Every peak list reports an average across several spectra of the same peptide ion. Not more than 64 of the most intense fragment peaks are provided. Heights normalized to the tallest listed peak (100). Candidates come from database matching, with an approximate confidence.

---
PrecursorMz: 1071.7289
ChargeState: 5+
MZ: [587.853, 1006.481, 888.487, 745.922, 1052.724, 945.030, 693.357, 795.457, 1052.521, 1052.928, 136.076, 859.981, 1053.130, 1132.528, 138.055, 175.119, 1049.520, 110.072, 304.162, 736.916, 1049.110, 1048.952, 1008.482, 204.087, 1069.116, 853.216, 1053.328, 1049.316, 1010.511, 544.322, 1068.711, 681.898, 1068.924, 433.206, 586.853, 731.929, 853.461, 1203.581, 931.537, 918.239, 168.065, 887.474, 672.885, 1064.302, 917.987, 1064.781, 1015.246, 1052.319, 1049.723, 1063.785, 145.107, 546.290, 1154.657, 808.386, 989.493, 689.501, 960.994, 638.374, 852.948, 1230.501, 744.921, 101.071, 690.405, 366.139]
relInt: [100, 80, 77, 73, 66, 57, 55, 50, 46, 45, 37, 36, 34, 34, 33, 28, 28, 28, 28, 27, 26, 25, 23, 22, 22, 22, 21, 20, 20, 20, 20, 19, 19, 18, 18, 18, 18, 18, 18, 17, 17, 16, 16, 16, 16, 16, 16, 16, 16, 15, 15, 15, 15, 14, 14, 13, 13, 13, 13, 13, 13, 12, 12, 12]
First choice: [iTRAQ4plex]-K[iTRAQ4plex]K[iTRAQ4plex]PC[Carbamidomethyl]LDTSQVEGIPSSK[iTRAQ4plex]PTLLANGDHGMEGNNTAGS[Phospho]PTDFLEER 90%
PTMs: an iTRAQ 4-plex tag on the N-terminus, an iTRAQ 4-plex tag on K1, an iTRAQ 4-plex tag on K2, carbamidomethylation on C4, an iTRAQ 4-plex tag on K17 and phosphorylation on S36 | Molecular formula: C213[13C]12H366N61[15N]4O79PS2 | Explained intensity: 49% | Cleavages seen: 17 of 43 | Species: Mus musculus
Labelled peaks: 101.071: immonium Q | 110.072: immonium H | 145.107: tag ion | 175.119: y1 | 304.162: y2 | 433.206: y3 | 544.322: int PSSK[iTRAQ4plex] | 546.290: y4 | 587.853: b6(2+) | 638.374: b7(2+) | 672.885: b8-H2O(2+) | 681.898: b8(2+) | 689.501: b2 | 693.357: y5 | 736.916: b9-H2O(2+) | 745.922: b9(2+) | 795.457: b10(2+) | 808.386: y6 | 859.981: b11(2+) | 888.487: b12(2+) | 945.030: b13(2+) | 1006.481: y8 | 1132.528: y10-H3PO4 | 1230.501: y10

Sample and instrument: Species: Mus musculus. Fragmentation | HCD.